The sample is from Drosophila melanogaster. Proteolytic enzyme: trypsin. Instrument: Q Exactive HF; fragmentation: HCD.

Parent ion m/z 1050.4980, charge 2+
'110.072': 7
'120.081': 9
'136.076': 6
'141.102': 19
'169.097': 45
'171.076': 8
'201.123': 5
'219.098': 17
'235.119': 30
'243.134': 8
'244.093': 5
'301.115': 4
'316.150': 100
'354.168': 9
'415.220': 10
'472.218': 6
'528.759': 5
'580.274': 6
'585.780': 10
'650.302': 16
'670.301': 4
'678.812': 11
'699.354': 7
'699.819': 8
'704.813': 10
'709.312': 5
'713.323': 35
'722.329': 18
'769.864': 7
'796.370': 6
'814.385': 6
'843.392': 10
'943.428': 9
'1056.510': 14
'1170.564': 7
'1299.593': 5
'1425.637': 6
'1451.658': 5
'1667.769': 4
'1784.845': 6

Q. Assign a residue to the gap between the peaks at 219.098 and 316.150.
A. A residue mass of 97.053, that of proline (P), matches the observed gap of 97.052.

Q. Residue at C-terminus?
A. Glutamate (E).

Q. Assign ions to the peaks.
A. y2 +AE = 219.098, y3 +P = 316.150, y4 +V = 415.220, b2 +HP = 235.119, b6 = 699.354, b7 +D = 814.385, b8 +E = 943.428, b9 +L = 1056.510, b9++ = 528.759, b10 +N = 1170.564, b10++ = 585.780, b11 +E = 1299.593, b11++ = 650.302, b12++ +G = 678.812, b13++ +S = 722.329, b15++ +IE = 843.392, b16 +V = 1784.845, b3-H2O = 354.168, b7-H2O = 796.370, b12-NH3++ = 670.301, b13-H2O = 1425.637, b13-H2O++ = 713.323, b14-H2O++ = 769.864, b15-H2O = 1667.769, internal PA-CO = 141.102, internal PA = 169.097, internal SI = 201.123, internal EL = 243.134, internal NE = 244.093, internal NEG = 301.115, H immonium = 110.072

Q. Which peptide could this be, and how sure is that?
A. HPHDVIDELNEGSIEVPAE (0.99)

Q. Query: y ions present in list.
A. y2, y3 and y4.

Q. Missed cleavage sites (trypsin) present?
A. The peptide contains none.